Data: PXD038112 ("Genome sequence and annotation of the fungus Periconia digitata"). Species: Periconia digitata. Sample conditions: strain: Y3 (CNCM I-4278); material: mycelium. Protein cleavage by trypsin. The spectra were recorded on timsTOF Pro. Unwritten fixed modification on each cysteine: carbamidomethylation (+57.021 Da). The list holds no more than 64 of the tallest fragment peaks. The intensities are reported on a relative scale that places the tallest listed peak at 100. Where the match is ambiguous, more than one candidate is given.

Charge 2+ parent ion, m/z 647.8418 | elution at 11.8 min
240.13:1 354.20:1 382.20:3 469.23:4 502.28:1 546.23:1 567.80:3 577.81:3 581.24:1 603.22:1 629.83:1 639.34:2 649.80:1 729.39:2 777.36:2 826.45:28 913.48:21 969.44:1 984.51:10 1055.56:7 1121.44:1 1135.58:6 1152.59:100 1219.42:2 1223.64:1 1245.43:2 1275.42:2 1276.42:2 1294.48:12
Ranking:
1. AAPAASPNLQQAR (prob. 99%)
Modifications: none
Elemental formula: C54H91N19O18
Precursor mass error: -7.6 ppm
Cleavages seen: 8 of 12
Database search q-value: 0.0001
Observed mass: 1293.669 Da
Peak assignments: b3 at 240.13, b5 at 382.20, b6 at 469.23, y4 at 502.28, y11-H2O^2 at 567.80, p-NH3^2 at 639.34, y6 at 729.39, y7 at 826.45, y8 at 913.48, y9 at 984.51, y10 at 1055.56, y11-NH3 at 1135.58, y11 at 1152.59, y12 at 1223.64